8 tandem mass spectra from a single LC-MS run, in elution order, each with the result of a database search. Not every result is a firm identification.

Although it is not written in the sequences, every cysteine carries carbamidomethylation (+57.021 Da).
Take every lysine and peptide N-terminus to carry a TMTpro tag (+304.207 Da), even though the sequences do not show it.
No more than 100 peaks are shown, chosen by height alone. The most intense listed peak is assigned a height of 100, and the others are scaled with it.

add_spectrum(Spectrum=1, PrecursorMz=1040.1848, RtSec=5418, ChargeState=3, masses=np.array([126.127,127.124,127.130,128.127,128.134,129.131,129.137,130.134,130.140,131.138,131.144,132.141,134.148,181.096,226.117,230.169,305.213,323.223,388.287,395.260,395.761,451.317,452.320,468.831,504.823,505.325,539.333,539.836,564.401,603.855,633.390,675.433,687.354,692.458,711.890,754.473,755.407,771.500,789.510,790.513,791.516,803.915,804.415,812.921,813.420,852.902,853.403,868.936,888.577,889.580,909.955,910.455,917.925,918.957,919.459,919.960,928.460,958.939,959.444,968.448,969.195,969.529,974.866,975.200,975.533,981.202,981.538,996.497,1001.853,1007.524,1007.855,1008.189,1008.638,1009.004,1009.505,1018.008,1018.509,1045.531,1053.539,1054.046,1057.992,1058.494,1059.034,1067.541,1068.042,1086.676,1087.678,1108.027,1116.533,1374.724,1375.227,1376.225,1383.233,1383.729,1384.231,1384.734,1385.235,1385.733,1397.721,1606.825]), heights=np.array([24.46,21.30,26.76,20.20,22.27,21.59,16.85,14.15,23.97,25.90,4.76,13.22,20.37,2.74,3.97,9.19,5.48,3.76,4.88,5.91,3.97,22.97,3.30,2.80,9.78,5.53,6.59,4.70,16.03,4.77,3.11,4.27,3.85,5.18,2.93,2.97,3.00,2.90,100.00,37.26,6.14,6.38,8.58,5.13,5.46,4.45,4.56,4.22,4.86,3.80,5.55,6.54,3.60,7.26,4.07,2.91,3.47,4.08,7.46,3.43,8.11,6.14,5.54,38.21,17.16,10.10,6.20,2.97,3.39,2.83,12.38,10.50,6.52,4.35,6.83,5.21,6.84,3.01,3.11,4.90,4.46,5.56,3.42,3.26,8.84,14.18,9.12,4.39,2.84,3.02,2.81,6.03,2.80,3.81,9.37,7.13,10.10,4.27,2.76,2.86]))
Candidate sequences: unassigned

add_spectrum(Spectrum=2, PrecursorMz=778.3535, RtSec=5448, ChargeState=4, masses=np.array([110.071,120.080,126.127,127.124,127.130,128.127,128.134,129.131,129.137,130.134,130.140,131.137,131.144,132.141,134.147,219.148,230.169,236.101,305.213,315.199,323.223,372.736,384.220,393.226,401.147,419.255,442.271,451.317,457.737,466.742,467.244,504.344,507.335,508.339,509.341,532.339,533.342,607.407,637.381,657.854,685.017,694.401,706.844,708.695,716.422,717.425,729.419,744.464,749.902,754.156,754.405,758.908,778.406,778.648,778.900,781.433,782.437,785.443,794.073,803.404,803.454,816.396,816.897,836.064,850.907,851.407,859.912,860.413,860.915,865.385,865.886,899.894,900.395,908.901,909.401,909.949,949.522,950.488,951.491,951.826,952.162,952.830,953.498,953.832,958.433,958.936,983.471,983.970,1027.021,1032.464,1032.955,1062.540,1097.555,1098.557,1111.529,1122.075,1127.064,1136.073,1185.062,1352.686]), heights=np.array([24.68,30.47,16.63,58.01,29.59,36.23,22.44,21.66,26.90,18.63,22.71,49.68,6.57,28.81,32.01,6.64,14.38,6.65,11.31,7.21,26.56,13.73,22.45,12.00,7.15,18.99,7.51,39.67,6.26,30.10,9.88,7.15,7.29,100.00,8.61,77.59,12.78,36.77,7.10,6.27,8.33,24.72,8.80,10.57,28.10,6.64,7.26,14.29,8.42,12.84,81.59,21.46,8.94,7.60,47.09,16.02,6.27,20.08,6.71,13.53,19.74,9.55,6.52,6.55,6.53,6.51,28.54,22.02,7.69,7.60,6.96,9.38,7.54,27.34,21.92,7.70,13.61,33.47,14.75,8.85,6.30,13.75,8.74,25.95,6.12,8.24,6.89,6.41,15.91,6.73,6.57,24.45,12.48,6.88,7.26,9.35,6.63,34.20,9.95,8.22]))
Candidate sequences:
* NLPSSM(+15.99)FVSSDDAS(+79.97)RS(+79.97)PASGEGK (prob. 98%)
Precursor mass error: -3.6 ppm | Intensity explained: 55% | Residues whose order the peaks leave open: P3-S4, V8-S16, P17-A18
Peaks accounted for: 120.080 is immonium F, 126.127 is reporter, 127.124 is reporter, 127.130 is reporter, 128.127 is reporter, 128.134 is reporter, 129.131 is reporter, 129.137 is reporter, 130.134 is reporter, 130.140 is reporter, 131.137 is reporter, 131.144 is reporter, 132.141 is reporter, 134.147 is reporter, 305.213 is cleaved tag, 419.255 is b1, 451.317 is y1, 504.344 is a2, 508.339 is y2, 509.341 is y2 iso1, 532.339 is b2, 533.342 is b2 iso1, 637.381 is y3, 694.401 is y4, 706.844 is y11-H3PO4 2+, 716.422 is b4, 717.425 is b4 iso1, 781.433 is y5, 782.437 is y5 iso1, 785.443 is b5-H2O, 803.454 is b5, 865.385 is y14-H3PO4 2+, 865.886 is y14-H3PO4 2+ iso1, 908.901 is y15-H3PO4 2+, 909.401 is y15-H3PO4 2+ iso1, 949.522 is y7, 950.488 is b6, 951.491 is b6 iso1, 958.433 is y16-H3PO4 2+, 958.936 is y16-H3PO4 2+ iso1, 1097.555 is b7, 1098.557 is b7 iso1, 1352.686 is b10-H2O

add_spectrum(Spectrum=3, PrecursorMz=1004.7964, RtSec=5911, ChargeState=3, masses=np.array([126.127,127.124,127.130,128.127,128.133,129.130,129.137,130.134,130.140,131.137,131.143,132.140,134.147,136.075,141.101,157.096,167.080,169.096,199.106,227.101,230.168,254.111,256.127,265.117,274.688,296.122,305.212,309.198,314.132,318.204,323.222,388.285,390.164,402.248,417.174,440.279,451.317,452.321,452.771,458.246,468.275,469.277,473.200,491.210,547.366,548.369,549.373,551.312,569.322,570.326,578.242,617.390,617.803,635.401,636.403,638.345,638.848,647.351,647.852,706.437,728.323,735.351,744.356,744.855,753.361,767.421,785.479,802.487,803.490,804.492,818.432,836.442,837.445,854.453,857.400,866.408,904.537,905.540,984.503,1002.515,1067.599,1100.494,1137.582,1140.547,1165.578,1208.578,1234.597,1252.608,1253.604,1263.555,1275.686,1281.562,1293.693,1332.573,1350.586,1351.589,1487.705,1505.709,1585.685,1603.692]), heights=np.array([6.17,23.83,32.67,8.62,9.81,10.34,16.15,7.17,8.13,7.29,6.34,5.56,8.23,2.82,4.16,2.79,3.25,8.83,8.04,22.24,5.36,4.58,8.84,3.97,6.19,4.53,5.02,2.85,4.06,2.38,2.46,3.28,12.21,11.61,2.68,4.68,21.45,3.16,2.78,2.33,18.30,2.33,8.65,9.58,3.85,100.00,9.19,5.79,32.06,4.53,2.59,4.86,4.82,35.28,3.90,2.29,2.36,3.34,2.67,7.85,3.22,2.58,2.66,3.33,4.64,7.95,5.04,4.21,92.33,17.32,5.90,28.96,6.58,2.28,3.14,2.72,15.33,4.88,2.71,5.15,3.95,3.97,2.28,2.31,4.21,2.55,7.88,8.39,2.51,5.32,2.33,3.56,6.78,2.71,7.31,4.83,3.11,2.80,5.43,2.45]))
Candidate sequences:
* YTPTS(+79.97)PSYS(+79.97)PSSPEYTPASPK (prob. 55%)
* YTPTS(+79.97)PSYSPSS(+79.97)PEYTPASPK (prob. 15%)
* YTPTSPS(+79.97)YS(+79.97)PSSPEYTPASPK (prob. 15%)
Peaks accounted for for the leading candidate: 126.127 is reporter, 127.124 is reporter, 127.130 is reporter, 128.127 is reporter, 128.133 is reporter, 129.130 is reporter, 129.137 is reporter, 130.134 is reporter, 130.140 is reporter, 131.137 is reporter, 131.143 is reporter, 132.140 is reporter, 134.147 is reporter, 136.075 is immonium Y, 141.101 is PA-CO internal, 169.096 is PA internal, 199.106 is TP internal, 227.101 is PE internal, 256.127 is PAS internal, 265.117 is YT internal, 274.688 is y2 2+, 296.122 is SPE-H2O internal, 305.212 is cleaved tag, 309.198 is y3-H2O 2+, 314.132 is SPE internal, 318.204 is y3 2+, 390.164 is PEY internal, 402.248 is y5 2+, 440.279 is a1, 451.317 is y1, 452.321 is y1 iso1, 452.771 is y6 2+, 468.275 is b1, 469.277 is b1 iso1, 491.210 is PEYT internal, 548.369 is y2, 549.373 is y2 iso1, 551.312 is b2-H2O, 569.322 is b2, 570.326 is b2 iso1, 617.390 is y3-H2O, 635.401 is y3, 636.403 is y3 iso1, 638.345 is y9-H2O 2+, 638.848 is y9-H2O 2+ iso1, 647.351 is y9 2+, 647.852 is y9 2+ iso1, 706.437 is y4, 767.421 is b4, 785.479 is y5-H2O, 803.490 is y5, 804.492 is y5 iso1, 836.442 is b5-H3PO4, 837.445 is b5-H3PO4 iso1, 857.400 is y13-H2O 2+, 866.408 is y13 2+, 904.537 is y6, 905.540 is y6 iso1, 1067.599 is y7, 1100.494 is b7-H2O, 1263.555 is b8-H2O, 1275.686 is y9-H2O, 1281.562 is b8, 1293.693 is y9, 1350.586 is b9-H3PO4, 1351.589 is b9-H3PO4 iso1

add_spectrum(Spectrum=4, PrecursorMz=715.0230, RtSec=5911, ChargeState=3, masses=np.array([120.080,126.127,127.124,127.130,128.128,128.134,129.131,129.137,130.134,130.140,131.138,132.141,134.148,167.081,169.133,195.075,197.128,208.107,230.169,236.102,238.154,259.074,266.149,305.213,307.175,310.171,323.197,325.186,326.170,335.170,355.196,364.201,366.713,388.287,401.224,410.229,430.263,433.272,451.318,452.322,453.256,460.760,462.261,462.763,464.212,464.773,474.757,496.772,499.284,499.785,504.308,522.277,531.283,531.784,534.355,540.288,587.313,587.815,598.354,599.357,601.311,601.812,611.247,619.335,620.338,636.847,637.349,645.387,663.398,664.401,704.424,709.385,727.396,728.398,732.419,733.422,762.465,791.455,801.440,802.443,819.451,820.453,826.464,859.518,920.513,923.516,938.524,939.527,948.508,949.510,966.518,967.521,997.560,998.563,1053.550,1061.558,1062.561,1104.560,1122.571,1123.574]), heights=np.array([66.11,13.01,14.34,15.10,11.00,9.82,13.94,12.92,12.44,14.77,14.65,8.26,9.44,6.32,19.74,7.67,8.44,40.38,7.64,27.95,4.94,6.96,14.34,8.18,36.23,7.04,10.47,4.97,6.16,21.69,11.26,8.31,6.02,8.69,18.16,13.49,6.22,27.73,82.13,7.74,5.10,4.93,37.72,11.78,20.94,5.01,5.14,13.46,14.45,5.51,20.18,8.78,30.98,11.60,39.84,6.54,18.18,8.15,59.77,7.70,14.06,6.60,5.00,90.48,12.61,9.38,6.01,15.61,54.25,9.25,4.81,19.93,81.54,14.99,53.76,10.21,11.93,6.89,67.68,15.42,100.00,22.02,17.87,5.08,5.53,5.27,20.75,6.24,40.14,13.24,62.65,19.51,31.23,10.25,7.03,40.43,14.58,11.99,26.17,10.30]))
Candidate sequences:
* QADLSFSS(+79.97)PVEM(+15.99)K (prob. 99%)
Precursor mass error: -4.4 ppm | Intensity explained: 72% | Residues whose order the peaks leave open: none
Peaks accounted for: 120.080 is immonium F, 126.127 is reporter, 127.124 is reporter, 127.130 is reporter, 128.128 is reporter, 128.134 is reporter, 129.131 is reporter, 129.137 is reporter, 130.134 is reporter, 130.140 is reporter, 131.138 is reporter, 132.141 is reporter, 134.148 is reporter, 169.133 is PV-CO internal, 197.128 is PV internal, 305.213 is cleaved tag, 326.170 is PVE internal, 355.196 is y3-H2O 2+, 364.201 is y3 2+, 430.263 is y5-CH4SO 2+, 433.272 is b1, 451.318 is y1, 452.322 is y1 iso1, 453.256 is y5-H2O 2+, 462.261 is y5 2+, 462.763 is y5 2+ iso1, 496.772 is y6-H3PO4 2+, 504.308 is b2, 534.355 is y2-CH4SO, 540.288 is y7-H3PO4 2+, 598.354 is y2, 599.357 is y2 iso1, 619.335 is b3, 620.338 is b3 iso1, 663.398 is y3-CH4SO, 664.401 is y3-CH4SO iso1, 704.424 is a4, 709.385 is y3-H2O, 727.396 is y3, 728.398 is y3 iso1, 732.419 is b4, 733.422 is b4 iso1, 762.465 is y4-CH4SO, 791.455 is a5, 801.440 is b5-H2O, 802.443 is b5-H2O iso1, 819.451 is b5, 820.453 is b5 iso1, 826.464 is y4, 859.518 is y5-CH4SO, 923.516 is y5, 938.524 is a6, 939.527 is a6 iso1, 948.508 is b6-H2O, 949.510 is b6-H2O iso1, 966.518 is b6, 967.521 is b6 iso1, 1053.550 is b7, 1122.571 is b8-H3PO4, 1123.574 is b8-H3PO4 iso1

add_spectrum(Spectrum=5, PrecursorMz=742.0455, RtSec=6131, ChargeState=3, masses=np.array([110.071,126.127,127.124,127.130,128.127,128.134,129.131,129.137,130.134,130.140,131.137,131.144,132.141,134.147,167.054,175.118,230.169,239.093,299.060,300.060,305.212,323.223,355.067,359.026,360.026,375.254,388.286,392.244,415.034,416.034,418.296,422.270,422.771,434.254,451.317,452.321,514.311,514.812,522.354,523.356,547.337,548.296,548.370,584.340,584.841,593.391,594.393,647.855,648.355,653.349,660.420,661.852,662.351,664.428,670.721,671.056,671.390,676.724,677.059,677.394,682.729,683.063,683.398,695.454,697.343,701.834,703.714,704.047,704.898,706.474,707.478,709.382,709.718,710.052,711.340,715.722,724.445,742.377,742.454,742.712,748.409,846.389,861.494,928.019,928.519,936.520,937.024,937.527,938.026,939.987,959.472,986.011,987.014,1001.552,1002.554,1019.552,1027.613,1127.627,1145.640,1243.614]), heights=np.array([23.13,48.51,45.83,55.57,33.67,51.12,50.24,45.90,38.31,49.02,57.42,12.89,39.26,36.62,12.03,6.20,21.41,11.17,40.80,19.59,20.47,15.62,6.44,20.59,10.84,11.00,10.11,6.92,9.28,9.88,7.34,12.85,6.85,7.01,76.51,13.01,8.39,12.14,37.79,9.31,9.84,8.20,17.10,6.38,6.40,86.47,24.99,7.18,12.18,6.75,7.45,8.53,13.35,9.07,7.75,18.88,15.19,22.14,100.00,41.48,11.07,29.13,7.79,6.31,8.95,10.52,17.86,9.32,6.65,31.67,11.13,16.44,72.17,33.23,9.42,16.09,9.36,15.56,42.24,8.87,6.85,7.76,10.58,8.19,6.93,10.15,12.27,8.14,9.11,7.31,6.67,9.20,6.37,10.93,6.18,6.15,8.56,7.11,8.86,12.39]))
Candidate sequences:
* SSS(+79.97)SLLAS(+79.97)PSHIAAK (prob. 65%)
* SS(+79.97)SSLLAS(+79.97)PSHIAAK (prob. 20%)
* SSSS(+79.97)LLAS(+79.97)PSHIAAK (prob. 10%)
Peaks accounted for for the leading candidate: 110.071 is immonium H, 126.127 is reporter, 127.124 is reporter, 127.130 is reporter, 128.127 is reporter, 128.134 is reporter, 129.131 is reporter, 129.137 is reporter, 130.134 is reporter, 130.140 is reporter, 131.137 is reporter, 131.144 is reporter, 132.141 is reporter, 134.147 is reporter, 305.212 is cleaved tag, 392.244 is b1, 422.270 is y5 2+, 422.771 is y5 2+ iso1, 451.317 is y1, 452.321 is y1 iso1, 514.311 is y7 2+, 522.354 is y2, 523.356 is y2 iso1, 548.296 is b3-H3PO4, 584.340 is y9-H3PO4 2+, 584.841 is y9-H3PO4 2+ iso1, 593.391 is y3, 594.393 is y3 iso1, 706.474 is y4, 707.478 is y4 iso1, 709.382 is precursor-H3PO4 3+, 748.409 is b5-H3PO4, 846.389 is b5, 861.494 is b6-H3PO4, 959.472 is b6, 1027.613 is y7

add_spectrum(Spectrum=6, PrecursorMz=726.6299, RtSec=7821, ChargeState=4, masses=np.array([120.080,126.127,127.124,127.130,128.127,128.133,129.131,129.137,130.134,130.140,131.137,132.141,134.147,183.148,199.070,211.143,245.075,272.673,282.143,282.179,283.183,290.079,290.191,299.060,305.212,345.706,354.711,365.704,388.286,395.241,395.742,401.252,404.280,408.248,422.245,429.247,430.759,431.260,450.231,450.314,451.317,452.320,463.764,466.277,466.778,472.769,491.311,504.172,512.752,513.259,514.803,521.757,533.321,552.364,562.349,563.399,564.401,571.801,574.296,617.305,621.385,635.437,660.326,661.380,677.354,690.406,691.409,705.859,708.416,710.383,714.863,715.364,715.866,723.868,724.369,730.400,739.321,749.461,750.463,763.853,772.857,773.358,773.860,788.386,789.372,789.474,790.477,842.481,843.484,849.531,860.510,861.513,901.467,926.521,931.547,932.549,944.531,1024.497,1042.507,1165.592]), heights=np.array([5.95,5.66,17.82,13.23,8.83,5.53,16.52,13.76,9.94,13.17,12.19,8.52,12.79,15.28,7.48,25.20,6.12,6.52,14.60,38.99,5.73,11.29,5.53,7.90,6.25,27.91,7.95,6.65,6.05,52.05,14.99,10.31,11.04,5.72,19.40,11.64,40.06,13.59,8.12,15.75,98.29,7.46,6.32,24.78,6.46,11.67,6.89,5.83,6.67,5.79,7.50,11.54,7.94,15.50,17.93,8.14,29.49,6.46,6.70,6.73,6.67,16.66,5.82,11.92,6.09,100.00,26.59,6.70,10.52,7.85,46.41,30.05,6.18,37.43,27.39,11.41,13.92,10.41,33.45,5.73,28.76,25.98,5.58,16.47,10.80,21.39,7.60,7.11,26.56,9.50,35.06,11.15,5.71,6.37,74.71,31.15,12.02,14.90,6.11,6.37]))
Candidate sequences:
* VSAQVAAPLAFPPSPASSDSS(+79.97)TK (prob. 95%)
Precursor mass error: -2.4 ppm | Intensity explained: 58% | Residues whose order the peaks leave open: P8-F11, P12-S21
Peaks accounted for: 120.080 is immonium F, 126.127 is reporter, 127.124 is reporter, 127.130 is reporter, 128.127 is reporter, 128.133 is reporter, 129.131 is reporter, 129.137 is reporter, 130.134 is reporter, 130.140 is reporter, 131.137 is reporter, 132.141 is reporter, 134.147 is reporter, 183.148 is PL-CO internal, 211.143 is PL internal, 282.143 is PPS internal, 282.179 is APL internal, 283.183 is APL internal iso1, 305.212 is cleaved tag, 354.711 is y4-H3PO4 2+, 404.280 is b1, 429.247 is PLAF internal, 450.231 is PPSPA internal, 451.317 is y1, 452.320 is y1 iso1, 491.311 is b2, 552.364 is y2, 562.349 is b3, 621.385 is y3-H3PO4, 690.406 is b4, 691.409 is b4 iso1, 708.416 is y4-H3PO4, 723.868 is y12-H3PO4 2+, 724.369 is y12-H3PO4 2+ iso1, 763.853 is y12-H2O 2+, 772.857 is y12 2+, 773.358 is y12 2+ iso1, 773.860 is y12 2+ iso2, 788.386 is y4-H2O, 789.372 is y4-NH3, 789.474 is b5, 790.477 is b5 iso1, 843.484 is b6-NH3, 860.510 is b6, 861.513 is b6 iso1, 931.547 is b7, 932.549 is b7 iso1, 1165.592 is y9-H3PO4

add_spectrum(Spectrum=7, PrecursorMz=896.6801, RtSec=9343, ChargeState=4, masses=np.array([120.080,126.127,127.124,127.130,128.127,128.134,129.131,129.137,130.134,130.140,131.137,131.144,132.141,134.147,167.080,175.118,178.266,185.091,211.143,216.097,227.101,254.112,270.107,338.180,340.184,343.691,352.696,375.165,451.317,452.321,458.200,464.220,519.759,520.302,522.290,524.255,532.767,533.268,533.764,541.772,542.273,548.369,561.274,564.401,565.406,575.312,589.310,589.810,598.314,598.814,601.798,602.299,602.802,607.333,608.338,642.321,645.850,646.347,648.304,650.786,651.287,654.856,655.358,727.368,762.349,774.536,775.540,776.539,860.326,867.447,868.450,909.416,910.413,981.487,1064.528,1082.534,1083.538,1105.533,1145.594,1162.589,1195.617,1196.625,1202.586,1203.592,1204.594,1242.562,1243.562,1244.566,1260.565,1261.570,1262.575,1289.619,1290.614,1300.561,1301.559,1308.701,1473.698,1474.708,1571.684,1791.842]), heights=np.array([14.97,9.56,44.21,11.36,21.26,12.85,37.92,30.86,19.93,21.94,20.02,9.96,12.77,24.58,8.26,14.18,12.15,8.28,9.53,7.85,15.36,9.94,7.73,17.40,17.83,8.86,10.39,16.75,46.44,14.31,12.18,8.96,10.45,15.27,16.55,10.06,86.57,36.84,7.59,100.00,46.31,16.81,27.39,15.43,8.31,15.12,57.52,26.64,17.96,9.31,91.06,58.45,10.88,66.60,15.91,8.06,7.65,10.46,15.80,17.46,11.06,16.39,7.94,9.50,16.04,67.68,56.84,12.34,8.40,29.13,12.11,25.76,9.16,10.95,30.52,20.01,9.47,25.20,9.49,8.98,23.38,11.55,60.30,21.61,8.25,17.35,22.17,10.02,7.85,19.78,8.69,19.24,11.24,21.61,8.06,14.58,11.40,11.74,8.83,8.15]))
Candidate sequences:
* GGTSPYNTLIAESVGFNPSSPPVFNSPGS(+79.97)YR (prob. 95%)
Precursor mass error: -2.2 ppm | Intensity explained: 55% | Residues whose order the peaks leave open: G1-T3, P5-Y6, A11-N17, P18-S20, P21-F24, N25-S29
Peaks accounted for: 120.080 is immonium F, 126.127 is reporter, 127.124 is reporter, 127.130 is reporter, 128.127 is reporter, 128.134 is reporter, 129.131 is reporter, 129.137 is reporter, 130.134 is reporter, 130.140 is reporter, 131.137 is reporter, 131.144 is reporter, 132.141 is reporter, 134.147 is reporter, 167.080 is SP-H2O internal, 175.118 is y1, 185.091 is SP internal, 216.097 is NT internal, 338.180 is y2, 375.165 is PYN internal, 464.220 is y4-H3PO4, 520.302 is b3, 561.274 is y5-H3PO4, 601.798 is y11-H3PO4 2+, 602.299 is y11-H3PO4 2+ iso1, 602.802 is y11-H3PO4 2+ iso2, 607.333 is b4, 608.338 is b4 iso1, 642.321 is PPVFNS internal, 648.304 is y6-H3PO4, 650.786 is y11 2+, 651.287 is y11 2+ iso1, 762.349 is y7-H3PO4, 860.326 is y7, 867.447 is b6, 868.450 is b6 iso1, 909.416 is y8-H3PO4, 910.413 is y8-H3PO4 iso1, 981.487 is b7, 1064.528 is b8-H2O, 1082.534 is b8, 1083.538 is b8 iso1, 1105.533 is y10-H3PO4, 1195.617 is b9, 1196.625 is b9 iso1, 1202.586 is y11-H3PO4, 1203.592 is y11-H3PO4 iso1, 1204.594 is y11-H3PO4 iso2, 1289.619 is y12-H3PO4, 1290.614 is y12-H3PO4 iso1, 1300.561 is y11, 1301.559 is y11 iso1, 1308.701 is b10, 1473.698 is y14-H3PO4, 1474.708 is y14-H3PO4 iso1, 1571.684 is y14, 1791.842 is y17-H3PO4

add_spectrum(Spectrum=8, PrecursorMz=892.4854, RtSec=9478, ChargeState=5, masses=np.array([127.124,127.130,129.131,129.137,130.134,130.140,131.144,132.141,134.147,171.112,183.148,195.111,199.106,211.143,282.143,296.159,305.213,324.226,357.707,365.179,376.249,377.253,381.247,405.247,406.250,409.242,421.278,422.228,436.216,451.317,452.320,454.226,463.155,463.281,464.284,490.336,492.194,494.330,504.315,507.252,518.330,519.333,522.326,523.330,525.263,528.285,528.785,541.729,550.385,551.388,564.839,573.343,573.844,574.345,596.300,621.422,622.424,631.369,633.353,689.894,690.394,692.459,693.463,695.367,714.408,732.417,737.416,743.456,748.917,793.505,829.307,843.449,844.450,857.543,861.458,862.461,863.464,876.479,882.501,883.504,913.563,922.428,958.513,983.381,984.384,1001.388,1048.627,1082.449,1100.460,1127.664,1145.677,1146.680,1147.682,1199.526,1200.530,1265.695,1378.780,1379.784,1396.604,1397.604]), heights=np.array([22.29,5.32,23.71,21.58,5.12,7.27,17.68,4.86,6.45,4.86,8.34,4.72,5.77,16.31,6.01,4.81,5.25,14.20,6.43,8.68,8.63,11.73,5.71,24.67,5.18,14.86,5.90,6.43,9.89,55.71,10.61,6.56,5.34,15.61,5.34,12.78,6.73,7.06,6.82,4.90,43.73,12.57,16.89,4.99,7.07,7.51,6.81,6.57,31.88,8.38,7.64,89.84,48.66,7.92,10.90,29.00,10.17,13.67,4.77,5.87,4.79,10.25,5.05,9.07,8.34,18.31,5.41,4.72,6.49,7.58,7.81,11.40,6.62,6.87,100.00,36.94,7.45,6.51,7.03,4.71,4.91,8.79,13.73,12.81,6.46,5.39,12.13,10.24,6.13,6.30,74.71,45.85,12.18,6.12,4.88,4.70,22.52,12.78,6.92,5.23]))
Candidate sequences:
* ASPATQ(+0.98)PPPLLPPS(+79.97)TPGPDATVVGSAPTPLLPPSATAAVK (prob. 90%)
Precursor mass error: -2.0 ppm | Intensity explained: 80% | Residues whose order the peaks leave open: P3-A4, P8-L10, P12-L31, P33-A35
Peaks accounted for: 127.124 is reporter, 127.130 is reporter, 129.131 is reporter, 129.137 is reporter, 130.134 is reporter, 130.140 is reporter, 131.144 is reporter, 132.141 is reporter, 134.147 is reporter, 171.112 is AV internal, 183.148 is PL-CO internal, 195.111 is PP internal, 199.106 is TP internal, 211.143 is PL internal, 282.143 is PPS internal, 296.159 is PTP internal, 305.213 is cleaved tag, 324.226 is PLL internal, 376.249 is b1, 405.247 is PPPL internal, 406.250 is PPPL internal iso1, 409.242 is PTPL internal, 421.278 is PPLL internal, 451.317 is y1, 452.320 is y1 iso1, 454.226 is PPSAT internal, 463.155 is PPS(+79.97)T internal, 463.281 is b2, 464.284 is b2 iso1, 518.330 is PPPLL internal, 519.333 is PPPLL internal iso1, 522.326 is PTPLL internal, 523.330 is PTPLL internal iso1, 525.263 is PPSATA internal, 550.385 is y2, 551.388 is y2 iso1, 573.343 is y9 2+, 573.844 is y9 2+ iso1, 574.345 is y9 2+ iso2, 621.422 is y3, 622.424 is y3 iso1, 631.369 is b4, 692.459 is y4, 693.463 is y4 iso1, 714.408 is b5-H2O, 732.417 is b5, 793.505 is y5, 843.449 is b6-H2O, 844.450 is b6-H2O iso1, 861.458 is b6, 862.461 is b6 iso1, 863.464 is b6 iso2, 958.513 is b7, 1048.627 is y8, 1127.664 is y9-H2O, 1145.677 is y9, 1146.680 is y9 iso1, 1147.682 is y9 iso2, 1265.695 is b10, 1378.780 is b11, 1379.784 is b11 iso1

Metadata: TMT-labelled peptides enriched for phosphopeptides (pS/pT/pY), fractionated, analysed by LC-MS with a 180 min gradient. Sample details: fraction: 6. The enzyme used for digestion was trypsin. Note that fragmentation was by HCD.